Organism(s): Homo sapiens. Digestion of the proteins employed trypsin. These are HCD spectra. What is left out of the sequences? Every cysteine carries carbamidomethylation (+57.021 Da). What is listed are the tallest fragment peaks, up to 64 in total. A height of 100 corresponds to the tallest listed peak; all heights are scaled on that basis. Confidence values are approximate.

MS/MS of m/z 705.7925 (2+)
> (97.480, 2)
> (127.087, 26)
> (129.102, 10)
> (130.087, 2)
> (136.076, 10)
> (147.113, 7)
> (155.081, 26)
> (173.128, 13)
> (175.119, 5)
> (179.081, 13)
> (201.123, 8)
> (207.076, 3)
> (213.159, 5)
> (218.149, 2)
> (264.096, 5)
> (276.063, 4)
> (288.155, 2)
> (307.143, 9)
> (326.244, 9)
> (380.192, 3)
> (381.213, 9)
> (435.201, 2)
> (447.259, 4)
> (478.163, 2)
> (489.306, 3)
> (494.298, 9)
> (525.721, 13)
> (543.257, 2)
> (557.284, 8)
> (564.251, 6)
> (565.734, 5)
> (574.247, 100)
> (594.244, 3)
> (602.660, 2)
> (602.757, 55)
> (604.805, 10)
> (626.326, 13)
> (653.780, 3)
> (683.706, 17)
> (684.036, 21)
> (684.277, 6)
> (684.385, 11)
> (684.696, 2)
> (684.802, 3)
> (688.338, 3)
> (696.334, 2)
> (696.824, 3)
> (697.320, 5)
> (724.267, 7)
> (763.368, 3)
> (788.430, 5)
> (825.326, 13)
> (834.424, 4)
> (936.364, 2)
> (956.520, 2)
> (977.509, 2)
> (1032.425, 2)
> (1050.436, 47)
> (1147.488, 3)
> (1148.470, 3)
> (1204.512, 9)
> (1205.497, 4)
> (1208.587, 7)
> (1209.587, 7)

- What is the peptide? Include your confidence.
  * (carb)-YGPPQTCEQCK 99%

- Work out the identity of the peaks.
  127.087: GP-28 internal; 129.102: y1-18; 130.087: y1-17; 136.076: imm Y; 147.113: y1; 155.081: GP internal; 179.081: a1; 207.076: b1; 264.096: b2; 307.143: y2; 380.192: GPPQ internal; 435.201: y3; 525.721: y8(2+); 564.251: y4; 565.734: y9-17(2+); 574.247: y9(2+); 594.244: y10-17(2+); 602.757: y10(2+); 724.267: y5; 825.326: y6; 936.364: y7-17; 1032.425: y8-18; 1050.436: y8; 1147.488: y9; 1204.512: y10

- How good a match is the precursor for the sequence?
  Against the calculated m/z of 705.7925, the error is 0.0 ppm.